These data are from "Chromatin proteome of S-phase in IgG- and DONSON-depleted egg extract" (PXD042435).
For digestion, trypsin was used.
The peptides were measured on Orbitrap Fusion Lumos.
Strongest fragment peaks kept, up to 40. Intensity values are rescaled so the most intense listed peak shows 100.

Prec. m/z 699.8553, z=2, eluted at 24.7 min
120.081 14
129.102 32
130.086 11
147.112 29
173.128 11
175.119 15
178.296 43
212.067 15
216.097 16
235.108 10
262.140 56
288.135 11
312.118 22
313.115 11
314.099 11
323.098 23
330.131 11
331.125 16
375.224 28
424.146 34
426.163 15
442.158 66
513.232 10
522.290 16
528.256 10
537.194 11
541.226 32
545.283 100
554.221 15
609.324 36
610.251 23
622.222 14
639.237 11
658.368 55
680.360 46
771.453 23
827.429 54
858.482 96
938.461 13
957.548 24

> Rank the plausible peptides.
[Gln->pyro-Glu]-QDSQVSILPSWR
ID confidence: very high

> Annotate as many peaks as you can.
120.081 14 ?
129.102 32 ?
130.086 11 ?
147.112 29 ?
173.128 11 ?
175.119 15 y1
178.296 43 ?
212.067 15 ?
216.097 16 int(SQ)
235.108 10 ?
262.140 56 ?
288.135 11 ?
312.118 22 ?
313.115 11 int(DSQ-H2O)
314.099 11 b3
323.098 23 ?
330.131 11 ?
331.125 16 int(DSQ)
375.224 28 ?
424.146 34 b4-H2O
426.163 15 ?
442.158 66 b4
513.232 10 a5
522.290 16 ?
528.256 10 y4-NH3
537.194 11 ?
541.226 32 b5
545.283 100 y4
554.221 15 ?
609.324 36 ?
610.251 23 b6-H2O
622.222 14 ?
639.237 11 ?
658.368 55 y5
680.360 46 ?
771.453 23 y6
827.429 54 ?
858.482 96 y7
938.461 13 ?
957.548 24 y8

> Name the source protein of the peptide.
MGC83295 protein (nup205.S, Q642R6), residues 1796 to 1807; the same sequence is also encoded elsewhere (other genes: 1).

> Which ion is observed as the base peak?
m/z 545.283 is assigned as y4, that is, the last 4 residues (PSWR), charge 1+.